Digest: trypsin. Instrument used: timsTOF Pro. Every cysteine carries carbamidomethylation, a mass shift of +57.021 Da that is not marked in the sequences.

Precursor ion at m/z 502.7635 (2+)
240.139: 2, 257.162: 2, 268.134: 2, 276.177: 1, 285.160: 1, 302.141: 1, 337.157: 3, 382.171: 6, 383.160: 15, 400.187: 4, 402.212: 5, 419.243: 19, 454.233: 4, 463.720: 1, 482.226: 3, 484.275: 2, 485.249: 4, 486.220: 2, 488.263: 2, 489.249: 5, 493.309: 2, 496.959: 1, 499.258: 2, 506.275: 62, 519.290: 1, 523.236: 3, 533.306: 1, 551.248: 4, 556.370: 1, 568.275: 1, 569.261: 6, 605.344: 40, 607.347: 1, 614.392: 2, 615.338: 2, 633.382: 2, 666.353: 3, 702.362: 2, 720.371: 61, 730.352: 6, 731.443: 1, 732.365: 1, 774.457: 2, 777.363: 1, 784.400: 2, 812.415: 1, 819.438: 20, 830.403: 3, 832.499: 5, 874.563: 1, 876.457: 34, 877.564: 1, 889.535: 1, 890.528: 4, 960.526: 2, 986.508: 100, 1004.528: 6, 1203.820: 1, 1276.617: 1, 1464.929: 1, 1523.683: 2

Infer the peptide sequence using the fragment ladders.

The precursor at m/z 502.7635, charge 2+, has a neutral mass of 1003.512 Da.

Reading the y ions from the C-terminus, with water plus a proton (19.018) as the start:
y? 419.243: +400.225 = an unresolved gap
y? 506.275: +87.032 = S
y? 605.344: +99.069 = V
y? 720.371: +115.027 = D
y? 819.438: +99.067 = V
y? 876.457: +57.019 = G
Last y -> MH+ (whole peptide): 128.06 = Q

b ladder as read from the N-terminus, with a proton (1.007) as the base:
b? 285.160: +284.153 = a gap that could be Q + R
b? 400.187: +115.027 = D
b? 499.258: +99.071 = V
b? 830.403: +331.145 = an unresolved gap
Last b ion to whole peptide (MH+, less water): 156.11 = R

Between the cleavages of b 830.403 and y 419.243, by the precursor mass: 244.12 = a gap that could be F + P, or L/I + M

What the steps support is QGVDVS<244.12>R; they leave the rest open.

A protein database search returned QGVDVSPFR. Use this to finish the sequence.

244.12 = PF (calculated 244.121)
Its calculated mass is 1003.509 Da, and the precursor gives 1003.512.

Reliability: 99%
Annotation:
  257.162 a3
  268.134 b3-NH3
  285.160 b3
  382.171 b4-H2O
  383.160 b4-NH3
  400.187 b4
  402.212 y3-NH3
  419.243 y3
  482.226 b5-NH3
  488.263 y4-H2O
  489.249 y4-NH3
  499.258 b5
  506.275 y4
  568.275 b6-H2O
  569.261 b6-NH3
  605.344 y5
  702.362 y6-H2O
  720.371 y6
  819.438 y7
  830.403 b8
  876.457 y8
  1004.528 p